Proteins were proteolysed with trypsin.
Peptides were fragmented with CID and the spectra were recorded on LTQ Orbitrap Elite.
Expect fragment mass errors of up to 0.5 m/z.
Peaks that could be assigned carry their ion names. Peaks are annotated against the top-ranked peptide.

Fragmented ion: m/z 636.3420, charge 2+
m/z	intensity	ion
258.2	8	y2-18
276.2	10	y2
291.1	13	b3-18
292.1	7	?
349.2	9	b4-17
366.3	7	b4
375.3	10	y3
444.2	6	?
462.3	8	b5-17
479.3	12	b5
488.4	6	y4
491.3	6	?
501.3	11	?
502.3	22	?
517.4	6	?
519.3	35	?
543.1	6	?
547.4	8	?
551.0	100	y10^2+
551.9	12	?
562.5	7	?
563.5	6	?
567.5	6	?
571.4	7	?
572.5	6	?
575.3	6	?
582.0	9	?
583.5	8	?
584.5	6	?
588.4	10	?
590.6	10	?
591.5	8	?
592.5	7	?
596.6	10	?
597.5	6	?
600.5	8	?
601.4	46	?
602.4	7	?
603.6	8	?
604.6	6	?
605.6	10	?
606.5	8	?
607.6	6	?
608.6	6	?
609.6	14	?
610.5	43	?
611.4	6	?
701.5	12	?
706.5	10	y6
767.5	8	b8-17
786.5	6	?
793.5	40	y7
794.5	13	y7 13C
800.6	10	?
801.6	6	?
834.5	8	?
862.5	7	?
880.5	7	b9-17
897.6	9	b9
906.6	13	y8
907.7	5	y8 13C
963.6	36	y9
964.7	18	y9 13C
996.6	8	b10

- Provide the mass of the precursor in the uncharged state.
  1270.669 Da, from (m/z − 1.00728) × 2.

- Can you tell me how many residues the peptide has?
  Residues: 12.

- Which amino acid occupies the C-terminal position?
  Lysine, symbol K.

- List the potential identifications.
  GNHGISAFIVEK
Confidence: high

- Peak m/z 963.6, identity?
  m/z 963.6 is y9: the last 9 residues (GISAFIVEK), charge 1+.

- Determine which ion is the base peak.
  That's y10^2+ at m/z 551.0, in other words the last 10 residues (HGISAFIVEK), charge 2+.

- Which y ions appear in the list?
  y2, y3, y4, y6, y7, y8, y9 and y10.